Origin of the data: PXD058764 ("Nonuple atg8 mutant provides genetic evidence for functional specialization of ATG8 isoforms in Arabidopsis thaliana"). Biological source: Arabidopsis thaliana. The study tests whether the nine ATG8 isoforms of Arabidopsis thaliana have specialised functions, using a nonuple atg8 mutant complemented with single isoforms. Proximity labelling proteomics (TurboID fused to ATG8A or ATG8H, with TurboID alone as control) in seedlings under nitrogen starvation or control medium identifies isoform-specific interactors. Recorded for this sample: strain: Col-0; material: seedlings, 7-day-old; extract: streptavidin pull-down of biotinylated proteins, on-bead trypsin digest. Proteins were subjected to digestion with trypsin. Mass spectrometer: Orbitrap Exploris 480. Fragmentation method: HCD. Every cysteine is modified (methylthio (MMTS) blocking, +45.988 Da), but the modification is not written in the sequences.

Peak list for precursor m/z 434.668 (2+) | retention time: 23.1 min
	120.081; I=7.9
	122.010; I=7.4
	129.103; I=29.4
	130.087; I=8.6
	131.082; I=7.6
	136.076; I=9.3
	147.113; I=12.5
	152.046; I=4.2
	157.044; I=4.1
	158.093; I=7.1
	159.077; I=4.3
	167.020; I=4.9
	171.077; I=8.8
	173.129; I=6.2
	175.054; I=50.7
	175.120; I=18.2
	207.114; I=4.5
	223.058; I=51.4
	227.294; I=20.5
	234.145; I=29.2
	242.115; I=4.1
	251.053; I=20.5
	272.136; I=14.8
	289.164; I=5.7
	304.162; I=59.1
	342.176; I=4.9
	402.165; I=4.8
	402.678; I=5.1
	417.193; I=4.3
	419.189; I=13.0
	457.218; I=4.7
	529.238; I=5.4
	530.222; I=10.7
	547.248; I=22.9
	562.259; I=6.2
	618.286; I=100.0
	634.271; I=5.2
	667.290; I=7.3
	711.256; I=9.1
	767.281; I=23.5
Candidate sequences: {"TCAQDER": 0.99}
PTMs: only the fixed ones
Monoisotopic mass: 867.3215 Da
Intensity explained: 54%
Cleavages seen: 6 of 6
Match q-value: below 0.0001
Measured neutral mass: 867.321 Da
Peak labels: y1 +R (175.120); y2 +E (304.162); y3 +D (419.189); y4 +Q (547.248); y5 +A (618.286); y6 +C (767.281); b2 +TC (251.053); y1-NH3 (158.093); y3-NH3 (402.165); y4-H2O (529.238); y4-NH3 (530.222); a2 (223.058)